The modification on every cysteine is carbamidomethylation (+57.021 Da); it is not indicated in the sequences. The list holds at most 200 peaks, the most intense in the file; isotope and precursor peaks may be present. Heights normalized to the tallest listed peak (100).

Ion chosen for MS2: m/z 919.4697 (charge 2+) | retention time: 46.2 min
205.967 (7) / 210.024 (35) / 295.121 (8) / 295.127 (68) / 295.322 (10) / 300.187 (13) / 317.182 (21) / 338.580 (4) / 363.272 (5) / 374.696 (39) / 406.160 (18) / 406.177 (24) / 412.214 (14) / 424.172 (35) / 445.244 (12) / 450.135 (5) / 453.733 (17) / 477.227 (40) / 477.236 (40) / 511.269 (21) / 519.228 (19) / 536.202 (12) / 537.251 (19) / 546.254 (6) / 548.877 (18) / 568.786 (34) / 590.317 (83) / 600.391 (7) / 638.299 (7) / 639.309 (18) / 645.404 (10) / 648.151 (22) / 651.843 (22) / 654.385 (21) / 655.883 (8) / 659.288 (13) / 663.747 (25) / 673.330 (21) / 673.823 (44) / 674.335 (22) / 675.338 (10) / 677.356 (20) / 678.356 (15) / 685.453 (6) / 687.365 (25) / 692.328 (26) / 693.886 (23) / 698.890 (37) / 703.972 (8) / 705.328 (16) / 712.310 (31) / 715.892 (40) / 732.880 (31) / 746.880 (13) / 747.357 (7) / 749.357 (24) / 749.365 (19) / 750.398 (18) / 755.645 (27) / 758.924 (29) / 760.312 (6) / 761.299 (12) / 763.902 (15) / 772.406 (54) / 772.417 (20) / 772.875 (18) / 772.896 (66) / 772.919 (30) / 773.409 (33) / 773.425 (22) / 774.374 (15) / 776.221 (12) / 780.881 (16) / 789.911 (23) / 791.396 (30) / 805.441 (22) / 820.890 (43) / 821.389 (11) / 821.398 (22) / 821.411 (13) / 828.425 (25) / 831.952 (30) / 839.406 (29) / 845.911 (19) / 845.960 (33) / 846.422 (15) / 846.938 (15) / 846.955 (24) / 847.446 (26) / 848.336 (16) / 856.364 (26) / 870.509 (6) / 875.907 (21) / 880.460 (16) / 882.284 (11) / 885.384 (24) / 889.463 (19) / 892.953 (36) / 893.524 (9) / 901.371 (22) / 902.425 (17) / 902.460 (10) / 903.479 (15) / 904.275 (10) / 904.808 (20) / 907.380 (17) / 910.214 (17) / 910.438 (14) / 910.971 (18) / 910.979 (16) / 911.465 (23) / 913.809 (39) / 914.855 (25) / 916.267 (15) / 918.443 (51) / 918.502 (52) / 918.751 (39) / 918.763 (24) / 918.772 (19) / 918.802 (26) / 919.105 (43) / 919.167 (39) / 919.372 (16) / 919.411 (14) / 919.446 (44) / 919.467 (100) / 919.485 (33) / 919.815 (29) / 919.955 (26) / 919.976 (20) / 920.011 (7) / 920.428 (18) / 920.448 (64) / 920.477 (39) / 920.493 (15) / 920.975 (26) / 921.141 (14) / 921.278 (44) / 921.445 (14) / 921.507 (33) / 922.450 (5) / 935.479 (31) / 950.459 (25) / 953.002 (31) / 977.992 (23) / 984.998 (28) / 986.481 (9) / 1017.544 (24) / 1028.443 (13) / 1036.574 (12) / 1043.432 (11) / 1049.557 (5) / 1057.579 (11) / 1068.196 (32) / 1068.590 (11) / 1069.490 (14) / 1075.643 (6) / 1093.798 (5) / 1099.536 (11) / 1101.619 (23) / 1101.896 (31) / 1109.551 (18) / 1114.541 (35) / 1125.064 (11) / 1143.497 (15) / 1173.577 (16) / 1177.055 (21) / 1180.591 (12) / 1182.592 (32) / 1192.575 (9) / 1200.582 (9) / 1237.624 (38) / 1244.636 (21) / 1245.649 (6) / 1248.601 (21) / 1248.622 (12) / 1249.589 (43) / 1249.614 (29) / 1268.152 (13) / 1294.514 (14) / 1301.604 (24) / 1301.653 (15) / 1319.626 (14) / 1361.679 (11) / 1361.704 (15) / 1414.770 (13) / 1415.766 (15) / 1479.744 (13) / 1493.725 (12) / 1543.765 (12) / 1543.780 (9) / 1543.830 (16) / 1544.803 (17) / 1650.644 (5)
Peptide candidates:
- VVYDISNKPPSTIEFE | 0.90
Calculated mass: 1836.9145 Da
Precursor error: +5.6 ppm
Protein match: GMP synthase [glutamine-hydrolyzing] (guaA, A0ABY6HYM2)
Neutral mass: 1836.925 Da
Order taken from the database: V1-D4, K8-S11, F15-E16
Labelled peaks:
295.127,y2
406.160,y3-H2O
424.172,y3
477.236,b4
537.251,y4
590.317,b5
638.299,y5
677.356,b6
678.356,b6 isotope
698.890,b13-H2O++
763.902,b14-NH3++
772.406,b14++
774.374,b7-NH3
791.396,b7
902.460,b8-NH3
910.971,p-NH3++
911.465,p-NH3++ isotope
919.467,p++
1182.592,b11-H2O
1248.601,y11
1249.614,y11 isotope
1301.653,b12
1361.704,y12
1414.770,b13
1415.766,b13 isotope
1543.830,b14

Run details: The sample was obtained from Candidatus Lokiarchaeum ossiferum. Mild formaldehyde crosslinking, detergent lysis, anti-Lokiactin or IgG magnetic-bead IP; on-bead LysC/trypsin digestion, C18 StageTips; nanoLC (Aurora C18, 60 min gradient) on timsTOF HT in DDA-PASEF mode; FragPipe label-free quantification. Sample details: material: formaldehyde-crosslinked cell lysate; treatment: anti-Lokiactin antibody pull-down; extract: immunoprecipitation, on-bead digest. The digesting enzyme was trypsin. Spectrometer: timsTOF HT.